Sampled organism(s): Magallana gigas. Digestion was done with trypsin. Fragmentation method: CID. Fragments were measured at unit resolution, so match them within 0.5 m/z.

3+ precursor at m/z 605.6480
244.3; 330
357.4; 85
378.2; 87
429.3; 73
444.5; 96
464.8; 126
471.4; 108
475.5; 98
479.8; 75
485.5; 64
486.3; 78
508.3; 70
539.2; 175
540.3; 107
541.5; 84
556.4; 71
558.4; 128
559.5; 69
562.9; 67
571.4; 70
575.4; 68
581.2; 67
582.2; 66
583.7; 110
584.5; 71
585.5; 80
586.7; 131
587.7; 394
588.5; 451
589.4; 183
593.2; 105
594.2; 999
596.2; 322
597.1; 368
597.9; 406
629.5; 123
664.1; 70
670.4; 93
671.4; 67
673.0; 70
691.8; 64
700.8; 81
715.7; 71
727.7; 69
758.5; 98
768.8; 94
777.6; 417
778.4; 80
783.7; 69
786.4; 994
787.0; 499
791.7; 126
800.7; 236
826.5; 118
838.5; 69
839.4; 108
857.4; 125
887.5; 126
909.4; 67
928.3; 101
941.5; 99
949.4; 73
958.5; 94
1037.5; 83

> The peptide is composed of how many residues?
17 amino acid residues.

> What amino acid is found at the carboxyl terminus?
The residue is lysine (K).

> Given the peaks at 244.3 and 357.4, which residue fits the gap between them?
Here the gap is 113.1, a match for leucine or isoleucine (L/I) with its residue mass of 113.1.

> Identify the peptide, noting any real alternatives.
SQTVVQDVASNQSNLPK - 0.99

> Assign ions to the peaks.
m/z 244.3: y(2)
m/z 357.4: y(3)
m/z 471.4: y(4)
m/z 558.4: y(5)
m/z 887.5: y(8)
m/z 444.5: y(8)++
m/z 958.5: y(9)
m/z 479.8: y(9)++
m/z 586.7: y(11)++
m/z 700.8: y(13)++
m/z 800.7: y(15)++
m/z 758.5: b(7)
m/z 857.4: b(8)
m/z 429.3: b(8)++
m/z 464.8: b(9)++
m/z 508.3: b(10)++
m/z 629.5: b(12)++
m/z 673.0: b(13)++
m/z 786.4: b(15)++
m/z 941.5: y(9)-NH3
m/z 791.7: y(15)-H2O++
m/z 839.4: b(8)-H2O
m/z 556.4: b(11)-H2O++
m/z 777.6: b(15)-H2O++

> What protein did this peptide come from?
Chaperone activity of bc1 complex-like, mitochondrial (CGI_10013295, K1Q3G8), residues 69 to 85 (not unique: other genes encoding it, 2).

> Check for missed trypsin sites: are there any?
No site was missed.

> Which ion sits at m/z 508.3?
Ion: b(10)++. m/z: 508.3. Corresponds to the first 10 residues (SQTVVQDVAS), charge 2+.

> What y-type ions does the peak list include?
y2, y3, y4, y5, y8, y9, y11, y13 and y15.